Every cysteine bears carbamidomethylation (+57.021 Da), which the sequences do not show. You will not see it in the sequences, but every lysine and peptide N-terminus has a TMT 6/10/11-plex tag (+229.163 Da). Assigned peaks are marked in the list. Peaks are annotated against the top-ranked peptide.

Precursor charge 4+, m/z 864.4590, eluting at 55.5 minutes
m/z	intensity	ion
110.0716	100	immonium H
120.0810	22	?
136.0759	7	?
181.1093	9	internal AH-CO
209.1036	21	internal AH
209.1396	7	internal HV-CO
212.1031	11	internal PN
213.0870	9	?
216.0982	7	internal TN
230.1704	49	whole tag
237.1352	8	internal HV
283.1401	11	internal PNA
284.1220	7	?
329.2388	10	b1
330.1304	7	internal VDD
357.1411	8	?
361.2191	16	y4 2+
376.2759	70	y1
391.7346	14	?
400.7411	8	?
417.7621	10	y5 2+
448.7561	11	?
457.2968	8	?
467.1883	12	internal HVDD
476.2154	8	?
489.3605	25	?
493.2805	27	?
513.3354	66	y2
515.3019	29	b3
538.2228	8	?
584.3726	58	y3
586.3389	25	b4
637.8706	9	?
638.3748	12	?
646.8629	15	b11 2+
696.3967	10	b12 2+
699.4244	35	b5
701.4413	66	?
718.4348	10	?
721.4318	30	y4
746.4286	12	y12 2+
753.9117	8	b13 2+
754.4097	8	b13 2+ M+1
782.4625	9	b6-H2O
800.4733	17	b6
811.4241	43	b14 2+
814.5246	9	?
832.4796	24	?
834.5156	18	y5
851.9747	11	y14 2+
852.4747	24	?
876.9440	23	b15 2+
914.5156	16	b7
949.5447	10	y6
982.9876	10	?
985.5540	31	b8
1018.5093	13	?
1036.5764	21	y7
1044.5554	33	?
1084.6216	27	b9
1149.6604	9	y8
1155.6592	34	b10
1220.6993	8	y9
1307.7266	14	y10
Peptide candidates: {"VADALTNAVAHVDDMPNALSALSDLHAHK": 0.99}
Modifications: only the fixed ones
Molecular formula: C144[13C]8H246N40[15N]2O47S
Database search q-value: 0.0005
From protein: Hemoglobin subunit alpha (HBA1, P69905)
Position in protein: 63-91
Species: Homo sapiens
Neutral mass: 3453.807 Da

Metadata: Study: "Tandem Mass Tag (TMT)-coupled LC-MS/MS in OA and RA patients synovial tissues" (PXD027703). The sample was sourced from Homo sapiens. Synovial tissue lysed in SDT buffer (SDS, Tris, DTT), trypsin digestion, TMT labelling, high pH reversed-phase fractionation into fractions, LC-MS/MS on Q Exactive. The proteins had been digested by trypsin. Setup: Q Exactive, HCD.